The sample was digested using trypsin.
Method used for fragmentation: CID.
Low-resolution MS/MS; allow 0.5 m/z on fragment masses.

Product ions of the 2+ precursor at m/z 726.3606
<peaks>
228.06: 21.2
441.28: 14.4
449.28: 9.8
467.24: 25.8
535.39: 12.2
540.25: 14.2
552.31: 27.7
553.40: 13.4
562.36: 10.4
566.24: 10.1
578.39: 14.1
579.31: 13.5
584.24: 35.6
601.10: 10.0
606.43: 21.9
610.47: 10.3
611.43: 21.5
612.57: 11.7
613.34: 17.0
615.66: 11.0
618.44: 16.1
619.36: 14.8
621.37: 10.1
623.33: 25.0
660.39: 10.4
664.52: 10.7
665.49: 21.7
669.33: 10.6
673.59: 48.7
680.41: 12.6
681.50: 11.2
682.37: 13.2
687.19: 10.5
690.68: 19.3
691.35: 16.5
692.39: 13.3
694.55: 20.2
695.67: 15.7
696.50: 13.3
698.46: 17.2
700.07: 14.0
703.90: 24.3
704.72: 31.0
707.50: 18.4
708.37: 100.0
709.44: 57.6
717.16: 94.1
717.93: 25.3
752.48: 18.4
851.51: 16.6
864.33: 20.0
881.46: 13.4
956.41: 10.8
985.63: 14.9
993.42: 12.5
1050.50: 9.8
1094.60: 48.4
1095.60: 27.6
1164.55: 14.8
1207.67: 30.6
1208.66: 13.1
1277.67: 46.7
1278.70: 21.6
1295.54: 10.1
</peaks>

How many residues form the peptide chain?
Residue count: 11.

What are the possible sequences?
[+57.0215]-GLITEEERYER, 85%

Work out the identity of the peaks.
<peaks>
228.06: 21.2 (b2)
441.28: 14.4 (y6++)
449.28: 9.8 (y3-H2O)
467.24: 25.8 (y3)
535.39: 12.2 (none)
540.25: 14.2 (none)
552.31: 27.7 (none)
553.40: 13.4 (none)
562.36: 10.4 (none)
566.24: 10.1 (none)
578.39: 14.1 (none)
579.31: 13.5 (none)
584.24: 35.6 (none)
601.10: 10.0 (none)
606.43: 21.9 (none)
610.47: 10.3 (none)
611.43: 21.5 (none)
612.57: 11.7 (none)
613.34: 17.0 (none)
615.66: 11.0 (none)
618.44: 16.1 (none)
619.36: 14.8 (none)
621.37: 10.1 (none)
623.33: 25.0 (y4)
660.39: 10.4 (none)
664.52: 10.7 (none)
665.49: 21.7 (none)
669.33: 10.6 (y10++)
673.59: 48.7 (none)
680.41: 12.6 (none)
681.50: 11.2 (none)
682.37: 13.2 (b6-H2O)
687.19: 10.5 (none)
690.68: 19.3 (none)
691.35: 16.5 (none)
692.39: 13.3 (none)
694.55: 20.2 (none)
695.67: 15.7 (none)
696.50: 13.3 (none)
698.46: 17.2 (none)
700.07: 14.0 (none)
703.90: 24.3 (none)
704.72: 31.0 (none)
707.50: 18.4 (none)
708.37: 100.0 (none)
709.44: 57.6 (none)
717.16: 94.1 (p-H2O++)
717.93: 25.3 (none)
752.48: 18.4 (y5)
851.51: 16.6 (none)
864.33: 20.0 (none)
881.46: 13.4 (y6)
956.41: 10.8 (none)
985.63: 14.9 (b8)
993.42: 12.5 (y7-NH3)
1050.50: 9.8 (none)
1094.60: 48.4 (none)
1095.60: 27.6 (none)
1164.55: 14.8 (none)
1207.67: 30.6 (none)
1208.66: 13.1 (none)
1277.67: 46.7 (b10)
1278.70: 21.6 (b10 13C)
1295.54: 10.1 (none)
</peaks>